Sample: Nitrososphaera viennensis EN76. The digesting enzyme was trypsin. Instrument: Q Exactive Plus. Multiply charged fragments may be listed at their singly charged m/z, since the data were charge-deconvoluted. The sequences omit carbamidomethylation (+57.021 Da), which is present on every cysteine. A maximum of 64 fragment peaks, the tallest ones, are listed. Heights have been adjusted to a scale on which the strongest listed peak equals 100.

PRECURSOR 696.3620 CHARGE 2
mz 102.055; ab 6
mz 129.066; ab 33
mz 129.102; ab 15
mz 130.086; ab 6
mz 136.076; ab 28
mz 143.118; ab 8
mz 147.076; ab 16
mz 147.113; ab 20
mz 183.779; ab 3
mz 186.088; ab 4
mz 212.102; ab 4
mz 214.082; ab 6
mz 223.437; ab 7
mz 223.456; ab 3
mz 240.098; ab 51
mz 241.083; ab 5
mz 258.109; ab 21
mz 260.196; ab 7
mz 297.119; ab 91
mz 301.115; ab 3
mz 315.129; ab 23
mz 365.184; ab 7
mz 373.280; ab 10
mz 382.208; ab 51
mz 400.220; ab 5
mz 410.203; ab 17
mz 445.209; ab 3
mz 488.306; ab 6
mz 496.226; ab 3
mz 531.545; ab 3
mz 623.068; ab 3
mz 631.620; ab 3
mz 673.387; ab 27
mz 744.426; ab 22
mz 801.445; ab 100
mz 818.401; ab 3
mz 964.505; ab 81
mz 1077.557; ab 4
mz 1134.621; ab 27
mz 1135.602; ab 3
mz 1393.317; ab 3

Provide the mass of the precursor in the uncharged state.
It is 1390.709 Da, since (m/z − 1.00728) × 2 gives that value.

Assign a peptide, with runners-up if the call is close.
EQGLYGAGQDLLK
P(correct): 99%

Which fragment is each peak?
102.055 = a1, 129.066 = internal GA, 129.102 = y1-H2O, 130.086 = y1-NH3, 136.076 = imm. Y, 147.113 = y1, 186.088 = internal QG, 240.098 = b2-H2O, 241.083 = b2-NH3, 258.109 = b2, 260.196 = y2, 297.119 = b3-H2O, 301.115 = internal GQD, 315.129 = b3, 373.280 = y3, 410.203 = b4-H2O, 488.306 = y4, 673.387 = y6, 744.426 = y7, 801.445 = y8, 964.505 = y9, 1134.621 = y11

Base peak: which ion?
You are looking at y8 at m/z 801.445, which corresponds to the last 8 residues (GAGQDLLK), charge 1+.

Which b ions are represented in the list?
b2 and b3.